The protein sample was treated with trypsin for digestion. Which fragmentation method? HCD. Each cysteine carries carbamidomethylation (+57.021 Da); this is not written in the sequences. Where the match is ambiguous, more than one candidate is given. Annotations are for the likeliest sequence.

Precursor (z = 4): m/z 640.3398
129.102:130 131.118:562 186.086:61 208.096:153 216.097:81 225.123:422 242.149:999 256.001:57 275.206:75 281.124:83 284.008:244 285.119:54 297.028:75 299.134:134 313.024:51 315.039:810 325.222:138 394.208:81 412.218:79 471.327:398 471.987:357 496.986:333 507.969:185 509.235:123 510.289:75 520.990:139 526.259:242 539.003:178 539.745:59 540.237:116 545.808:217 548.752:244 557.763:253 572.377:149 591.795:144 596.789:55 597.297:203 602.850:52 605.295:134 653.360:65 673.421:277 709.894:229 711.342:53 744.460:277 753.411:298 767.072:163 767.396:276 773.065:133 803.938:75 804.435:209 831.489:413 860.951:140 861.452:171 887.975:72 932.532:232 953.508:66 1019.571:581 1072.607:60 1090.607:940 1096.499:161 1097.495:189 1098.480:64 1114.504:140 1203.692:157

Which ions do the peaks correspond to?
275.206 → y2 +KK
471.327 → y4 +PV
572.377 → y5 +T
673.421 → y6 +T
744.460 → y7 +A
831.489 → y8 +S
932.532 → y9 +T
1019.571 → y10 +S
510.289 → y10++
1090.607 → y11 +A
545.808 → y11++
1203.692 → y12 +I
709.894 → y14++ +NT
753.411 → y15++ +S
803.938 → y16++ +T
860.951 → y17++ +N
773.065 → y24+++
242.149 → b2 +LQ
653.360 → b7
767.396 → b8 +N
129.102 → y1-H2O
1072.607 → y11-H2O
225.123 → b2-NH3
186.086 → int. NA
216.097 → int. NT
299.134 → int. PGGS
325.222 → int. PVK
412.218 → int. PGGSL
526.259 → int. PGGSLN
861.452 → y17++ isotope

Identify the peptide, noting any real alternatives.
* LQPGGSLNANTSNTIASTSATTPVKK (prob. 99%)